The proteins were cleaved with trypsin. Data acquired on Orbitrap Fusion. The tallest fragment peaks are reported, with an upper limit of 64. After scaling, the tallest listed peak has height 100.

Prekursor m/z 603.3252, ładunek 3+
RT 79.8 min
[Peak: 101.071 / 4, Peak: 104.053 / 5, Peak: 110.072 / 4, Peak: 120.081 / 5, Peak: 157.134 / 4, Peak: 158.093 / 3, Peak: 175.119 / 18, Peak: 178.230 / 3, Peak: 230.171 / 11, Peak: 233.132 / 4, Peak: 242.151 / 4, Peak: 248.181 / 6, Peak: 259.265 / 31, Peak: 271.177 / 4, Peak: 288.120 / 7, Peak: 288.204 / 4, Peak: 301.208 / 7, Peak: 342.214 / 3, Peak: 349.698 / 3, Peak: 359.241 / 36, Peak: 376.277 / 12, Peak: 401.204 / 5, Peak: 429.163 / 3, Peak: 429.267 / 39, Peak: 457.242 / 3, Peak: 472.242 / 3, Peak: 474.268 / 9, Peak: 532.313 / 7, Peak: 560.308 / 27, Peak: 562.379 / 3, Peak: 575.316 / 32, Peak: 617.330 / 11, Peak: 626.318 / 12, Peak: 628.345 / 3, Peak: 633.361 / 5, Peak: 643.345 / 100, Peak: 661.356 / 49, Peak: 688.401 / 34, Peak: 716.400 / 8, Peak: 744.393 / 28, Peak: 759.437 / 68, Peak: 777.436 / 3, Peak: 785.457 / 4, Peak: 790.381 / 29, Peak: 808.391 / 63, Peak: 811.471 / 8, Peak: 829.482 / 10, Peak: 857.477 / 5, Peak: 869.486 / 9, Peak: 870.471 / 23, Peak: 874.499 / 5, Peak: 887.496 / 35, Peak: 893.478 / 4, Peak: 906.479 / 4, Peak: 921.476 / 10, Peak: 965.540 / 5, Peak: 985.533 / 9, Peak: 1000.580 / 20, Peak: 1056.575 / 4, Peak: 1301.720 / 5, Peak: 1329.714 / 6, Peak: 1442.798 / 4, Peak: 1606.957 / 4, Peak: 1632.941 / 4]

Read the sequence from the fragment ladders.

The precursor appears at m/z 603.3252 with charge 3+; its neutral mass is 1806.954 Da.

y ions read from the C-terminal end; the starting point is water plus a proton (19.018):
y1 175.119: +156.101 = R
y2 288.204: +113.085 = L/I
y3 359.241: +71.037 = A
y4 474.268: +115.027 = D
y5 575.316: +101.048 = T
y6 688.401: +113.085 = L/I
y7 759.437: +71.036 = A
y8 887.496: +128.059 = Q
y9 1000.580: +113.084 = L/I
Spacing between the final y ion and MH+: 807.38 = a gap of unknown composition

Stepping through the b ions from the N-terminus, beginning from a proton (1.007):
b1 301.208: +300.201 = A with the terminal +229.16
b2 429.267: +128.059 = Q
b3 560.308: +131.041 = M
b4 661.356: +101.048 = T
b5 808.391: +147.035 = M(+15.99)
b6 921.476: +113.085 = L/I

The peptide assignment is [TMT6plex]-AQMTM[Oxidation]IQAITDALR, for which the calculated mass is 1806.953 Da. Telling L from I takes more than these masses.

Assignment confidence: 99%
Peak assignments:
101.07: Q immonium
104.05: M immonium
158.09: y1-17
175.12: y1
230.17: whole tag
242.15: int. IQ
271.18: y2-17
288.12: int. TDA
288.20: y2
301.21: b1
342.21: y3-17
359.24: y3
401.20: int. AITD
429.27: b2
457.24: y4-17
474.27: y4
532.31: a3
560.31: b3
575.32: y5
633.36: a4
643.35: b4-18
661.36: b4
688.40: y6
744.39: b5-64
759.44: y7
790.38: b5-18
808.39: b5
857.48: b6-64
869.49: y8-18
870.47: y8-17
887.50: y8
893.48: a6
921.48: b6
985.53: b7-64
1000.58: y9
1056.58: b8-64